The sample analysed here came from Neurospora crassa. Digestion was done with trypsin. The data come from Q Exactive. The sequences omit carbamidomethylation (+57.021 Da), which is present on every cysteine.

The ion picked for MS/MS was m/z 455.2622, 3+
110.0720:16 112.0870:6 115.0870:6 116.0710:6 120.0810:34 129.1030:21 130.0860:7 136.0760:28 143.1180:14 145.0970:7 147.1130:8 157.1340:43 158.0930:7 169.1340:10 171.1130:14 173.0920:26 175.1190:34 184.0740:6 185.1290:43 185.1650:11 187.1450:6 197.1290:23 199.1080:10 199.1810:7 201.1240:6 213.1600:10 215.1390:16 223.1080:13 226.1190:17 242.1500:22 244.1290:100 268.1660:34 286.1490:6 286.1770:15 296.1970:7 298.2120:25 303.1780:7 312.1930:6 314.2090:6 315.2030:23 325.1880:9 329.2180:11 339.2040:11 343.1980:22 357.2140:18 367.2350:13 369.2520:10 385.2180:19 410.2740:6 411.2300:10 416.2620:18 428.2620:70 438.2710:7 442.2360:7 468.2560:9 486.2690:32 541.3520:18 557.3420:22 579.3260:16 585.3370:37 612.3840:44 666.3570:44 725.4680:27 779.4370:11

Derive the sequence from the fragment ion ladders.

The neutral mass calculated from the precursor m/z 455.2622 and charge 3+ is 1362.765 Da.

Here is the y series, read from the C-terminus and starting from water plus a proton (19.018):
y1 175.1190: +156.1012 = R
y2 303.1780: +128.0590 = Q
y3 416.2620: +113.0840 = L/I
y4 579.3260: +163.0640 = Y
y5 666.3570: +87.0310 = S
y6 779.4370: +113.0800 = L/I
Between the last y ion and the whole peptide (MH+): 584.34 = a gap of unknown composition

b series (read from the N-terminus; start 1.007, a proton):
b? 385.2180: +384.2107 = a gap of unknown composition
b? 486.2690: +101.0510 = T
b? 585.3370: +99.0680 = V

From these steps alone: [384.2107]TVLSYLQR. Any L could be I.

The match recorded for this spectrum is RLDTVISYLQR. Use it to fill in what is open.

384.2107 Da is RLD, whose residues add up to 384.212.
Total: 1362.762 Da calculated, 1362.765 Da from the precursor.

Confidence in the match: high, 99%
What each peak is: 666.3570 [y5], 585.3370 [b5], 175.1190 [y1], 486.2690 [b4], 136.0760 [imm. Y], 557.3420 [a5], 385.2180 [b3], 416.2620 [y3], 579.3260 [y4], 779.4370 [y6], 468.2560 [b4-H2O], 303.1780 [y2], 158.0930 [y1-NH3], 296.1970 [internal TVI-H2O], 286.1490 [y2-NH3], 314.2090 [internal TVI], 112.0870 [imm. R-NH3]